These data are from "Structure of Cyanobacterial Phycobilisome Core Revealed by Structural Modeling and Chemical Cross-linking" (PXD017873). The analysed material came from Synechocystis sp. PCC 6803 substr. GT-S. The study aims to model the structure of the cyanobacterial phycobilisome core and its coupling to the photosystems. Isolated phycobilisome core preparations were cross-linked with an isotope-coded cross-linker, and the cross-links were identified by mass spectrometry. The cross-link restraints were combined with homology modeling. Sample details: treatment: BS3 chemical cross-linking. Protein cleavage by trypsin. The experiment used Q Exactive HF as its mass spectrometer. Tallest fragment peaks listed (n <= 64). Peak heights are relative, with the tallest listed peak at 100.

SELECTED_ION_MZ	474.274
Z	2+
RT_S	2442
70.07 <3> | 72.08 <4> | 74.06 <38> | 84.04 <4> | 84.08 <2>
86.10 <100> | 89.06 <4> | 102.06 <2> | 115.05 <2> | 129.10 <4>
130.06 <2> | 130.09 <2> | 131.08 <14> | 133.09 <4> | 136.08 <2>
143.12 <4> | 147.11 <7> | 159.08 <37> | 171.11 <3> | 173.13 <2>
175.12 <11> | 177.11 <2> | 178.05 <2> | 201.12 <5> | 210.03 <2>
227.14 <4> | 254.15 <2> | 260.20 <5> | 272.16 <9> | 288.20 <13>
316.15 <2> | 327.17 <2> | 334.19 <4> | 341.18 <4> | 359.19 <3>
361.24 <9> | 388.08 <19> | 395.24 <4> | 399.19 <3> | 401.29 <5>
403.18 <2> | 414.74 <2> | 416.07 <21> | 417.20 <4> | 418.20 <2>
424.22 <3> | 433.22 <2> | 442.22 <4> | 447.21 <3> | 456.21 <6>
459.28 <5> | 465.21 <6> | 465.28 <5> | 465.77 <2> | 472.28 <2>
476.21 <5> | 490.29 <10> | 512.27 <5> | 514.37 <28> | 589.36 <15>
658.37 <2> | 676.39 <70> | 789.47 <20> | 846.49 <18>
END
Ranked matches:
* TGLSVETLK (prob. 0.99)
PTMs: none
Monoisotopic mass: 946.5335 Da
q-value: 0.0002
Source protein: Glycogen phosphorylase (glgP, P73511)
Species: Synechocystis sp.
Precursor neutral mass: 946.533 Da
Order taken from the database: none
Assignments:
m/z 86.10: imm L/I
m/z 676.39: y6
m/z 74.06: a1
m/z 159.08: b2
m/z 789.47: y7
m/z 846.49: y8
m/z 589.36: y5
m/z 131.08: a2
m/z 490.29: y4
m/z 361.24: y3
m/z 272.16: b3
m/z 147.11: y1
m/z 201.12: int(LS)
m/z 260.20: y2
m/z 72.08: imm V
m/z 417.20: int(SVET)
m/z 341.18: b4-H2O
m/z 395.24: y7²⁺
m/z 84.04: imm E-H2O
m/z 143.12: int(GL-CO)
m/z 129.10: y1-H2O
m/z 171.11: int(GL)
m/z 359.19: b4
m/z 173.13: int(LS-CO)
m/z 130.09: y1-NH3
m/z 472.28: y4-H2O
m/z 316.15: int(SVE)
m/z 254.15: b3-H2O
m/z 414.74: y8-H2O²⁺
m/z 102.06: imm E
m/z 84.08: imm K-NH3
m/z 658.37: y6-H2O